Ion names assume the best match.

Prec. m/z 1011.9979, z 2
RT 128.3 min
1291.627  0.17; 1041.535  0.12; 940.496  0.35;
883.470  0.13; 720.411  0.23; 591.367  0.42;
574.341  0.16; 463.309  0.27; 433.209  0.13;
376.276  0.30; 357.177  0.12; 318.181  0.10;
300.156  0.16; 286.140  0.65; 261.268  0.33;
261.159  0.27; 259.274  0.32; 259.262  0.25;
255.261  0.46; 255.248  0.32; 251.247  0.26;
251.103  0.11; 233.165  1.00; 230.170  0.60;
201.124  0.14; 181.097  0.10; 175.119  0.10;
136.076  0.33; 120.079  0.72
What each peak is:
mz,ion
376.276,y1 +K[TMT6plex]
463.309,y2 +S
591.367,y3 +Q
720.411,y4 +E
883.470,y5 +Y
940.496,y6 +G
1041.535,y7 +T
1291.627,y9 +YS
261.159,b2 +FI
318.181,b3 +G
433.209,b4 +D
574.341,y3-NH3
233.165,a2
251.103,internal-YS
286.140,internal-IGD
300.156,internal-DLA
357.177,internal-GDLA
120.079,Imm-F
136.076,Imm-Y
230.170,tag ion
Proposed sequence: FIGDLADYSTGYEQSK[TMT6plex], almost certain, 99%
Modifications: a TMT 6/10/11-plex tag on K16
Intensity explained: 74%
Backbone bonds with an ion: 11 of 15
From protein: Reverse transcriptase domain-containing protein (MGAL_10B089913, A0A8B6BZ12)
Location: 530-545
Protein's organism: Mytilus galloprovincialis

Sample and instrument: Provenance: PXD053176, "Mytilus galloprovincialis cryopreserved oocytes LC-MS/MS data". Species: Mytilus galloprovincialis. Sample details: material: oocytes; multiplexed conditions: seawater control, DMSO 1.5 M, ethylene glycol 1.5 M, each cryoprotectant with flash freezing or monitored slow freezing; fraction: 3. Protease for the digest: trypsin. Instrument = LTQ Orbitrap Elite.